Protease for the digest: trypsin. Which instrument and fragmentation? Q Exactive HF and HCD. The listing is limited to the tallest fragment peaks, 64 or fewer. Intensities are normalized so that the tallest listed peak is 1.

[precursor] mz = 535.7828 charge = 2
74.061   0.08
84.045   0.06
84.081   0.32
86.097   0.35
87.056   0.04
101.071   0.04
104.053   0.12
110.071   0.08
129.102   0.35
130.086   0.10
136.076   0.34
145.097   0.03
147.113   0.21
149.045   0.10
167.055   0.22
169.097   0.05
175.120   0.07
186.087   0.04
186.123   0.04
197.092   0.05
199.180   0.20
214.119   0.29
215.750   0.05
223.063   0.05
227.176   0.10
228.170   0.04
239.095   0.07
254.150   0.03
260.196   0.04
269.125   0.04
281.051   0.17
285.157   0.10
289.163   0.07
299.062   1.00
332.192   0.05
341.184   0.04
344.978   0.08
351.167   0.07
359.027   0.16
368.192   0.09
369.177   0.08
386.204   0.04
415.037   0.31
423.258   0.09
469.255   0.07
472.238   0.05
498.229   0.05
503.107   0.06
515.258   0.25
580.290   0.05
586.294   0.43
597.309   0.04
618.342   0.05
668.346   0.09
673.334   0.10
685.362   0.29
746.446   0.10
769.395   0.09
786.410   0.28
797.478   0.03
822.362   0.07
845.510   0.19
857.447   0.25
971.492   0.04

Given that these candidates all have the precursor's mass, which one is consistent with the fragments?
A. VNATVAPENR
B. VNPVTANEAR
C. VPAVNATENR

The peptide is VNATVAPENR (A). Matches (b and y ions) = 11 for A, 4 for B and 3 for C.

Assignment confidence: 99%
Peak assignments:
* 74.061 = immonium T
* 84.045 = immonium E-H2O
* 87.056 = immonium N
* 175.120 = y1
* 186.123 = a2
* 197.092 = b2-NH3
* 214.119 = b2
* 285.157 = b3
* 289.163 = y2
* 368.192 = b4-H2O
* 369.177 = b4-NH3
* 386.204 = b4
* 498.229 = y4-NH3
* 515.258 = y4
* 586.294 = y5
* 685.362 = y6
* 786.410 = y7
* 857.447 = y8
* 971.492 = y9